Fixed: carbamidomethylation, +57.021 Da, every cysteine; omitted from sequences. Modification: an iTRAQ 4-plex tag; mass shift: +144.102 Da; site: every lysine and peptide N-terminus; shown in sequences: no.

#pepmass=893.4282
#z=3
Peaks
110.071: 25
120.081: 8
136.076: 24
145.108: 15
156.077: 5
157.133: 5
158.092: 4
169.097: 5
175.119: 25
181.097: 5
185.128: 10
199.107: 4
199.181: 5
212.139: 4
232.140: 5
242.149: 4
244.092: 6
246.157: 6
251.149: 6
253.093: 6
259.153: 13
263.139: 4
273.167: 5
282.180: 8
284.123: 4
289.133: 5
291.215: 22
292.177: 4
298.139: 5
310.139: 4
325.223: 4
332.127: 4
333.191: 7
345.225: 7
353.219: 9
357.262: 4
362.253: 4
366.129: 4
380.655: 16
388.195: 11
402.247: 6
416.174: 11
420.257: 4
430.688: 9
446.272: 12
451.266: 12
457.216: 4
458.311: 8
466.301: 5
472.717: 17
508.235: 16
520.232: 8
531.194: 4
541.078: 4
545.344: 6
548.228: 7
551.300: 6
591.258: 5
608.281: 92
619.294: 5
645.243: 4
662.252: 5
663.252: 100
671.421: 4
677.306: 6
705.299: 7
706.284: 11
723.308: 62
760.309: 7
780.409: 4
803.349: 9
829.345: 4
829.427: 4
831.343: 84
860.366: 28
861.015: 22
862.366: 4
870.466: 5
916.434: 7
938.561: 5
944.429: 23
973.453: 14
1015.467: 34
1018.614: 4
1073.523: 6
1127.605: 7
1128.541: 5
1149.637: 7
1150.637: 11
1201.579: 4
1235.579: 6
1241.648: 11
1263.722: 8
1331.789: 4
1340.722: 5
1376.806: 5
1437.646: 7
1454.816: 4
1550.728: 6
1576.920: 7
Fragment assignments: 663.252: b4 | 608.281: y5 | 831.343: b6 | 723.308: y6 | 1015.467: b8 | 860.366: y7 | 175.119: y1 | 110.071: imm(H) | 136.076: imm(Y) | 944.429: b7 | 145.108: intact tag | 973.453: y8 | 259.153: b1 | 1241.648: b10 | 388.195: b2 | 706.284: y6-NH3 | 185.128: AL internal | 430.688: y7²⁺ | 803.349: a6 | 353.219: PALA internal | 520.232: a3 | 282.180: PAL internal | 916.434: a7 | 760.309: b5 | 1437.646: y12 | 548.228: b3 | 705.299: y6-H2O | 1235.579: y10 | 1550.728: y13 | 251.149: LH internal | 253.093: HN[+0.9840] internal | 289.133: y2-NH3 | 466.301: PALAL internal | 591.258: y5-NH3 | 169.097: PA internal | 1128.541: b9 | 157.133: AL-CO internal | 263.139: YV internal | 366.129: SDY internal | 284.123: DPA internal | 645.243: b4-H2O | 158.092: y1-NH3 | 531.194: b3-NH3
ID: NECDPALALLSDYVLHN[+0.9840]SNTMR - 99%
PTMs: deamidation on N17
Formula: C110[13C]3H180N31[15N]O39S2
Theoretical neutral mass: 2677.2598 Da
Share of listed intensity explained: 66%
Bond coverage: 16 of 21
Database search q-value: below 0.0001
Protein match: 26S proteasome non-ATPase regulatory subunit 2 (Psmd2, Q8VDM4)
Position in protein: 457-478
Taxon: Mus musculus
Observed mass: 2677.263 Da
Residues the ladder does not order: S11-D12, Y13-V14, S18-M21

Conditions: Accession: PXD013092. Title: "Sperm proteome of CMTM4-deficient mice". Material from Mus musculus was analysed. The protein sample was treated with trypsin for digestion. Spectrometer: Q Exactive.